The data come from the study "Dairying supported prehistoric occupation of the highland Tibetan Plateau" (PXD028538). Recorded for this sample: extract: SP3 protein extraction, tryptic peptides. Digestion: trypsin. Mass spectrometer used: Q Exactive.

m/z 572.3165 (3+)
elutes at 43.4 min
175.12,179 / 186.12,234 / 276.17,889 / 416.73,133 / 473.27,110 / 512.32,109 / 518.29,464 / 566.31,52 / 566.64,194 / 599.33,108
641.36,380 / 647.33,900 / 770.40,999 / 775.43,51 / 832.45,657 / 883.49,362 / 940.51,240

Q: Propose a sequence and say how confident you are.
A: {"RLIQ(+0.98)EELGKQ(+0.98)LETR": "95%"}

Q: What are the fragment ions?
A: 175.12 (y1) | 276.17 (y2) | 518.29 (y4) | 647.33 (y5) | 775.43 (y6) | 832.45 (y7) | 416.73 (y7^2) | 473.27 (y8^2) | 512.32 (b4) | 641.36 (b5) | 770.40 (b6) | 883.49 (b7) | 940.51 (b8) | 599.33 (b10^2) | 566.31 (p-H2O^3) | 566.64 (p-NH3^3) | 186.12 (internal GK)